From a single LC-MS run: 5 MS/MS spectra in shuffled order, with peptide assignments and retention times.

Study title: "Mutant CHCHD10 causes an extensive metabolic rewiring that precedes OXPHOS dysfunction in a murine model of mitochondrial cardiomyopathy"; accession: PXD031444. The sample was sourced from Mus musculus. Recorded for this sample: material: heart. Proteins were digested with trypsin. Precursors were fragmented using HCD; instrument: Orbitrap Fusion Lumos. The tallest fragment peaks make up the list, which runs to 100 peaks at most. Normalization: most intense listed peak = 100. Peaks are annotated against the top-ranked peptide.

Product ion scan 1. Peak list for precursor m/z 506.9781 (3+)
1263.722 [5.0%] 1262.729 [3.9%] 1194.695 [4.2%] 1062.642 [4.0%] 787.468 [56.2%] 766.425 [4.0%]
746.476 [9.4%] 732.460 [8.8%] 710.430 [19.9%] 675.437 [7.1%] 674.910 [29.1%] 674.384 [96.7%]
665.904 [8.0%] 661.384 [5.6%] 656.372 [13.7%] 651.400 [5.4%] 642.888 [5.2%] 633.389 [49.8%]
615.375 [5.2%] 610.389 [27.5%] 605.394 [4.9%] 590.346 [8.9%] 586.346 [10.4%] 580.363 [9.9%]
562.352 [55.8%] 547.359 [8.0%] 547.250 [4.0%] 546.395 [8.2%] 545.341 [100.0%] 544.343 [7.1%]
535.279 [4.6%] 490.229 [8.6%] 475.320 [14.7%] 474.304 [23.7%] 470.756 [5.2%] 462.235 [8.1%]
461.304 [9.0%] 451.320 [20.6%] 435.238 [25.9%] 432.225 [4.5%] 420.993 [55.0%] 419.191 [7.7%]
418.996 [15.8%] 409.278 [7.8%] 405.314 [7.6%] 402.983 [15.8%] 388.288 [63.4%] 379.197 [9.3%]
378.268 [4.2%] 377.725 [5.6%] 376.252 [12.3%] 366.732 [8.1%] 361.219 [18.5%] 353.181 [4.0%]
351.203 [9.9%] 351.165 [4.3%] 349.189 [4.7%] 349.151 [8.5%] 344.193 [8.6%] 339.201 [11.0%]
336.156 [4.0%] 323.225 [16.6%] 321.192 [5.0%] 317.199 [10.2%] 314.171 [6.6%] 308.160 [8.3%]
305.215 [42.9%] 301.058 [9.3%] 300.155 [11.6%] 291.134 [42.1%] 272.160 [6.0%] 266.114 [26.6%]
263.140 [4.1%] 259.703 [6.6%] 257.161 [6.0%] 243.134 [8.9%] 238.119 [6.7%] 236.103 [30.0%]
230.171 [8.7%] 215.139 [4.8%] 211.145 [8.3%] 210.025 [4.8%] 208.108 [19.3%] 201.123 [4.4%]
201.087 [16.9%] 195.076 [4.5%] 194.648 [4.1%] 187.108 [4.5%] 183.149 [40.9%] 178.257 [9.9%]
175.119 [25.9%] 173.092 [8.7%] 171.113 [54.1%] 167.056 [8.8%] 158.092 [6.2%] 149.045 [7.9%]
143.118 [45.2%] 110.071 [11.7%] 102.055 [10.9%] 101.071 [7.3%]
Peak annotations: {"175.119": "y1 +R", "361.219": "y3 +SV", "474.304": "y4 +L", "545.341": "y5 +A", "674.384": "y6 +E", "787.468": "y7 +L", "610.389": "y8++ +K(tmtpro)", "674.910": "y9++ +E", "710.430": "y10++ +A", "171.113": "b2 +VA", "300.155": "b3 +E", "732.460": "b4 +K(tmtpro)", "366.732": "b4++", "158.092": "y1-NH3", "257.161": "y2-NH3", "344.193": "y3-NH3", "656.372": "y6-H2O", "665.904": "y9-H2O++", "143.118": "a2", "272.160": "a3", "314.171": "LEA internal", "615.375": "AEK(tmtpro)-H2O internal", "633.389": "AEK(tmtpro) internal", "675.437": "EK(tmtpro)L internal", "746.476": "AEK(tmtpro)L internal", "102.055": "imm E", "305.215": "cleaved tag"}
Interpretation: VAEK(tmtpro)LEALSVR
Conf.: 0.99
Next best: -
RT (min): 43.5

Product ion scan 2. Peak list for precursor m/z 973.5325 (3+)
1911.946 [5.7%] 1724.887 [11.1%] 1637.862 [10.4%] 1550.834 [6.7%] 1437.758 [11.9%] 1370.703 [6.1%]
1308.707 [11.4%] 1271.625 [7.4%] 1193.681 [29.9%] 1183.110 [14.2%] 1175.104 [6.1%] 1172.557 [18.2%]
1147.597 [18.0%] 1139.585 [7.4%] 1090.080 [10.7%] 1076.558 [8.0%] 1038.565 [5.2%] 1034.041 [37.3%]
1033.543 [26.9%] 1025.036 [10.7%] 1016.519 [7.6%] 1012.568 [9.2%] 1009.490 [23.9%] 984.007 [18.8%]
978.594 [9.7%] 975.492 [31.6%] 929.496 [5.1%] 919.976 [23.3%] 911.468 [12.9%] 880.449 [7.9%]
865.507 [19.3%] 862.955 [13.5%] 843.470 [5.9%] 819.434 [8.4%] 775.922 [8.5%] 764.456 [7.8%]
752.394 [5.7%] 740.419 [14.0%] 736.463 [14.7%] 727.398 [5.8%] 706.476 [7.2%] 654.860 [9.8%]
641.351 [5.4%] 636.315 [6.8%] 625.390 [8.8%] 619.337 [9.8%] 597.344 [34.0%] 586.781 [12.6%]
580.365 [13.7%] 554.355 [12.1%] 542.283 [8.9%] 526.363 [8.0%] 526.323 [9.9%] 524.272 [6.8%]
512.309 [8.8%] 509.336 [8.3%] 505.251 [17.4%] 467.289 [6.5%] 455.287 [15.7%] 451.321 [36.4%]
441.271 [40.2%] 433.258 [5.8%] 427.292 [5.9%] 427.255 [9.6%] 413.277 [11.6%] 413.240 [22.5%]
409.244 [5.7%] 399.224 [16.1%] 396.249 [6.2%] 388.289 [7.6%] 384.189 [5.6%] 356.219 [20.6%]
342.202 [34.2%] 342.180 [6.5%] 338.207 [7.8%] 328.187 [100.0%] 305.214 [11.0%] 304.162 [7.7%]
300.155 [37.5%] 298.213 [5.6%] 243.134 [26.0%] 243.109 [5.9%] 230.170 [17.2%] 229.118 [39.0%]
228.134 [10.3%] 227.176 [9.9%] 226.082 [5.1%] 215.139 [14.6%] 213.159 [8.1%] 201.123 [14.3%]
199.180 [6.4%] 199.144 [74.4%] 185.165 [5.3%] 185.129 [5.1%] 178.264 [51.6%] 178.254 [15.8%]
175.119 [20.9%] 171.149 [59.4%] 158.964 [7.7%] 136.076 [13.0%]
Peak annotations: {"175.119": "y1 +R", "304.162": "y2 +E", "736.463": "y3 +K(tmtpro)", "865.507": "y4 +E", "433.258": "y4++", "978.594": "y5 +I", "1193.681": "y7 +SQ", "597.344": "y7++", "1308.707": "y8 +D", "654.860": "y8++", "1437.758": "y9 +E", "1550.834": "y10 +L", "775.922": "y10++", "1637.862": "y11 +S", "819.434": "y11++", "1724.887": "y12 +S", "862.955": "y12++", "919.976": "y13++ +N", "984.007": "y14++ +Q", "1033.543": "y15++ +V", "1090.080": "y16++ +I", "1147.597": "y17++ +D", "1183.110": "y18++ +A", "199.144": "b2 +VV", "328.187": "b3 +E", "441.271": "b4 +L", "554.355": "b5 +L", "625.390": "b6 +A", "740.419": "b7 +D", "911.468": "y13-NH3++", "975.492": "y14-NH3++", "171.149": "a2", "413.277": "a4", "526.363": "a5", "185.129": "LA internal", "185.165": "IV-CO internal", "199.180": "LL-CO internal", "201.123": "SL internal", "213.159": "IV internal", "215.139": "EL-CO internal", "227.176": "LL internal", "228.134": "VQ internal", "229.118": "VE internal", "243.109": "QN internal", "243.134": "EL internal", "298.213": "LLA internal", "300.155": "LAD internal", "338.207": "ELL-H2O internal", "342.180": "VQN internal", "342.202": "VEL internal", "356.219": "ELL internal", "399.224": "ADIV internal", "413.240": "LLAD internal", "427.255": "ELLA internal", "455.287": "VELL internal", "305.214": "cleaved tag", "1034.041": "y15++ 13C"}
Interpretation: VVELLADIVQNSSLEDSQIEK(tmtpro)ER
Conf.: 0.99
Next best: -
RT (min): 89.2

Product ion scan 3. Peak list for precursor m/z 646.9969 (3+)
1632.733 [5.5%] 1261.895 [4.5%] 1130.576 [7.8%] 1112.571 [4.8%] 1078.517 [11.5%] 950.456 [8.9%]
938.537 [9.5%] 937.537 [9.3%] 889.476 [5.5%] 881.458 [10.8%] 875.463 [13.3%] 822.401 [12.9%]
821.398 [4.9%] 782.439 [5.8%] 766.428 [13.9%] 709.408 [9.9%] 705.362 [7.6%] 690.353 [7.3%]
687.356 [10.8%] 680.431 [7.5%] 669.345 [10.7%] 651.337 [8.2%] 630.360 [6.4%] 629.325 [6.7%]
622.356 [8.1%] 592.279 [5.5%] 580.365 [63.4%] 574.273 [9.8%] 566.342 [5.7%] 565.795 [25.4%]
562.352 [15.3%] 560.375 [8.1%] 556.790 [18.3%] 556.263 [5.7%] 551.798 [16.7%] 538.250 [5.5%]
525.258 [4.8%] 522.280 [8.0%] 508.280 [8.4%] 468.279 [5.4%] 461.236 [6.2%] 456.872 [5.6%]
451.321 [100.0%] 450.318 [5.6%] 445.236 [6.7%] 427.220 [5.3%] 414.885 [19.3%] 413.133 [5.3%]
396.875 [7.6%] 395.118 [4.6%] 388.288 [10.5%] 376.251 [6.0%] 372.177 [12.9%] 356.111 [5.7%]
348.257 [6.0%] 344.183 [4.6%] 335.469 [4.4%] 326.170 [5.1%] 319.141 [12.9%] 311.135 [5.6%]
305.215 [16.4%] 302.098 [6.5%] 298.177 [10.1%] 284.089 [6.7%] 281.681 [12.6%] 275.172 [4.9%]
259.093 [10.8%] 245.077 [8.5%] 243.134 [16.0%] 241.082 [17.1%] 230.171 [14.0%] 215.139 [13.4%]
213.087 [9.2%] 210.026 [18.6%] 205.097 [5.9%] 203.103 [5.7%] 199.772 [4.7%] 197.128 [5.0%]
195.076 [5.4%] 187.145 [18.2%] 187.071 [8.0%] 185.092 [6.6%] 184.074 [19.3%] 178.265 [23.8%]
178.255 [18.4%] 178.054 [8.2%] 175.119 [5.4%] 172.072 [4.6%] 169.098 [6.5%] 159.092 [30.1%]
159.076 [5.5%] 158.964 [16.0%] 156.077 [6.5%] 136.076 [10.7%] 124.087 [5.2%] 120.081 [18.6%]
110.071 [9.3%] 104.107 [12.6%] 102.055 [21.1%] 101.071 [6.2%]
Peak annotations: {"451.321": "y1 +K(tmtpro)", "580.365": "y2 +E", "709.408": "y3 +E", "766.428": "y4 +G", "881.458": "y5 +D", "203.103": "b2 +TT", "445.236": "b4 +LE", "574.273": "b5 +E", "687.356": "b6 +L", "562.352": "y2-H2O", "281.681": "y2-H2O++", "185.092": "b2-H2O", "298.177": "b3-H2O", "427.220": "b4-H2O", "556.263": "b5-H2O", "669.345": "b6-H2O", "782.439": "b7-H2O", "284.089": "EDG-H2O internal", "302.098": "EDG internal", "326.170": "TLE-H2O internal", "344.183": "TLE internal", "372.177": "LEE internal", "102.055": "imm E", "305.215": "cleaved tag"}
Interpretation: TTLEELLEEDGEEK(tmtpro)
Conf.: 0.99
Next best: -
RT (min): 75.1

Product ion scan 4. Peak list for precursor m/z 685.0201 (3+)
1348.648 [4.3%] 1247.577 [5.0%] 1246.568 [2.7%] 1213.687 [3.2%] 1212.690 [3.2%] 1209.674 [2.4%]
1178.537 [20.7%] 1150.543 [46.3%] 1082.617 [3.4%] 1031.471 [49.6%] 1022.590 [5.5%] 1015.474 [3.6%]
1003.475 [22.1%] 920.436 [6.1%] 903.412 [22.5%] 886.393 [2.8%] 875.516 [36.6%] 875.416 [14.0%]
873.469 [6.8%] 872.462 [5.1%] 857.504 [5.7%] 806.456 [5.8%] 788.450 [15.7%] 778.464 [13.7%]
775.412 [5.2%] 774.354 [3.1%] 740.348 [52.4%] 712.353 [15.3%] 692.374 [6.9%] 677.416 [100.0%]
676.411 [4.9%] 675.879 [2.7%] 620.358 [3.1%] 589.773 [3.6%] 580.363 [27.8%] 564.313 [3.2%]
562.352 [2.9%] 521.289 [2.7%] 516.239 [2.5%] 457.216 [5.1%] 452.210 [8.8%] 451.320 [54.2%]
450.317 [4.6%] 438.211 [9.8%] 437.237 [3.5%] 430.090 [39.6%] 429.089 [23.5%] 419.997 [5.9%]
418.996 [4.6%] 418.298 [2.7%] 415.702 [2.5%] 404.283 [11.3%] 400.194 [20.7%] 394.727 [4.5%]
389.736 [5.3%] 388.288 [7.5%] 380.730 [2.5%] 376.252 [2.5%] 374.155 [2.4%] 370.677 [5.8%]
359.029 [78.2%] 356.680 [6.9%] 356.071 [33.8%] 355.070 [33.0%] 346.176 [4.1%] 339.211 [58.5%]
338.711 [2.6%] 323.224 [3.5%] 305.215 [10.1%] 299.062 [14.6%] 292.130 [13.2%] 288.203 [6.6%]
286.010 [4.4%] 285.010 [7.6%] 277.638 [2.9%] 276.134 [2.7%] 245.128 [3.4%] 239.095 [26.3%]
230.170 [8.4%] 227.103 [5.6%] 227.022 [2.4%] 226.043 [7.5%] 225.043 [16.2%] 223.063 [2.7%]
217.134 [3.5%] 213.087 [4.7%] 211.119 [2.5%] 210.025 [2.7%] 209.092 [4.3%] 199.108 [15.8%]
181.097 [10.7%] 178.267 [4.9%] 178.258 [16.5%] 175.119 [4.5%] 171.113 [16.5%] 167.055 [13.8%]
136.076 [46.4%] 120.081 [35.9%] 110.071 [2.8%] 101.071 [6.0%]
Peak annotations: {"451.320": "y1 +K(tmtpro)", "580.363": "y2 +E", "677.416": "y3 +P", "339.211": "y3++", "778.464": "y4 +T", "389.736": "y4++", "875.516": "y5 +P", "1022.590": "y6 +F", "400.194": "b4", "457.216": "b5 +G", "277.638": "b6++ +P", "740.348": "b7 +W", "370.677": "b7++", "903.412": "b8 +Y", "452.210": "b8++", "1031.471": "b9 +Q", "516.239": "b9++", "1178.537": "b10 +F", "589.773": "b10++", "562.352": "y2-H2O", "380.730": "y4-H2O++", "857.504": "y5-H2O", "211.119": "b2-NH3", "886.393": "b8-NH3", "712.353": "a7", "875.416": "a8", "1003.475": "a9", "1150.543": "a10", "171.113": "PT-CO internal", "181.097": "PT-H2O internal", "199.108": "PT internal", "209.092": "PE-H2O internal", "217.134": "FP-CO internal", "227.103": "PE internal", "245.128": "FP internal", "276.134": "QF internal", "292.130": "YQ internal", "346.176": "FPT internal", "101.071": "imm Q", "120.081": "imm F", "136.076": "imm Y", "305.215": "cleaved tag"}
Interpretation: ARGDGPWYQFPTPEK(tmtpro)
Conf.: 0.99
Next best: -
RT (min): 58.3

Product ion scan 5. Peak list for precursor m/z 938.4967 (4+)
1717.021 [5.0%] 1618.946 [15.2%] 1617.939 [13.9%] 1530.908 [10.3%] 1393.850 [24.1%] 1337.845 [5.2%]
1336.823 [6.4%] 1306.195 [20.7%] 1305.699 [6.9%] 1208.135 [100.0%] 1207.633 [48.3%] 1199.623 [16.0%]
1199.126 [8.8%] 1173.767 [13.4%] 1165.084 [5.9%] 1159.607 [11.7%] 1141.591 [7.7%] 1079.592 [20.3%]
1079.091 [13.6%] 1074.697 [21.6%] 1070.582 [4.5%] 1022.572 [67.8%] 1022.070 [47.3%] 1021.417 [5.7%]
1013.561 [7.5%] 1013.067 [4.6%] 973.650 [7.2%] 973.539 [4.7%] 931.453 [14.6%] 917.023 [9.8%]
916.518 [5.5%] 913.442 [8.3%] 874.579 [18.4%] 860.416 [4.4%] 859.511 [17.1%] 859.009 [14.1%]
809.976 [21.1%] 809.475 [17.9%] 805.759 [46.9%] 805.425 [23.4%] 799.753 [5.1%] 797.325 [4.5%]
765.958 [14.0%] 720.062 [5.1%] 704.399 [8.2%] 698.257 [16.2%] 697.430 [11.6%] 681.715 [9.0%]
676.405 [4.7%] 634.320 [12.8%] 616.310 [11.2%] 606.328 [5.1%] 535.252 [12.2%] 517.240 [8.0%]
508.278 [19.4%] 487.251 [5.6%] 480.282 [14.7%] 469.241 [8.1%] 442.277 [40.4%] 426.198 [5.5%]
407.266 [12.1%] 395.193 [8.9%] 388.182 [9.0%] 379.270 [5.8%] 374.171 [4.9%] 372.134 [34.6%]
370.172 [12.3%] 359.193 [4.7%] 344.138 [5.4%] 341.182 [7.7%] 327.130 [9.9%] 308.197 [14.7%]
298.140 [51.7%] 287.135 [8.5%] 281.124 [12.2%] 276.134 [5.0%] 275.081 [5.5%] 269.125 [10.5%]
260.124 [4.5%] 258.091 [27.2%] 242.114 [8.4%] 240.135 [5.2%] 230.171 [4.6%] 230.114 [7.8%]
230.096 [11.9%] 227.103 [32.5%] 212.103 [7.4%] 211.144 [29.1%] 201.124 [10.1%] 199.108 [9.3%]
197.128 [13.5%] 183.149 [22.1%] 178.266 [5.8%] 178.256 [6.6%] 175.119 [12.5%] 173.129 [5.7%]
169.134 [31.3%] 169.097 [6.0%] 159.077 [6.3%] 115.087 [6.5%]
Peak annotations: {"175.119": "y1 +R", "442.277": "y4 +PGI", "874.579": "y5 +K(tmtpro)", "973.650": "y6 +V", "1074.697": "y7 +T", "1173.767": "y8 +V", "1336.823": "y9 +Y", "1393.850": "y10 +G", "697.430": "y10++", "1530.908": "y11 +H", "765.958": "y11++", "1617.939": "y12 +S", "809.475": "y12++", "1717.021": "y13 +V", "859.009": "y13++", "916.518": "y14++ +D", "973.539": "y15++ +N", "1022.070": "y16++ +P", "681.715": "y16+++", "1079.091": "y17++ +N", "1207.633": "y19++ +PC(cam)", "805.425": "y19+++", "1305.699": "y21++ +PV", "201.124": "b2 +VT", "359.193": "b4 +GT", "487.251": "b5 +Q", "634.320": "b6 +F", "860.416": "b8 +PE", "931.453": "b9 +A", "1141.591": "b11 +PL", "1013.067": "y16-H2O++", "1013.561": "y16-NH3++", "1070.582": "y17-NH3++", "1199.126": "y19-NH3++", "240.135": "b3-H2O", "341.182": "b4-H2O", "469.241": "b5-H2O", "616.310": "b6-H2O", "913.442": "b9-H2O", "173.129": "a2", "606.328": "a6", "242.114": "TGT-H2O internal", "260.124": "TGT internal", "269.125": "GTQ-H2O internal", "287.135": "GTQ internal", "298.140": "PEA internal", "308.197": "PLP internal", "327.130": "PND internal", "372.134": "PC(cam)N internal", "374.171": "FPE internal", "388.182": "TGTQ internal", "395.193": "PEAP internal", "407.266": "PLPV internal", "426.198": "PNDV internal", "508.278": "PEAPL internal", "698.257": "PC(cam)NPND internal", "805.759": "y19+++ 13C", "809.976": "y12++ 13C", "859.511": "y13++ 13C", "917.023": "y14++ 13C", "1022.572": "y16++ 13C", "1079.592": "y17++ 13C", "1199.623": "y19-NH3++ 13C", "1208.135": "y19++ 13C", "1306.195": "y21++ 13C", "1618.946": "y12 13C"}
Interpretation: VTGTQFPEAPLPVPC(cam)NPNDVSHGYVTVK(tmtpro)PGIR
Conf.: 0.99
Next best: -
RT (min): 68.4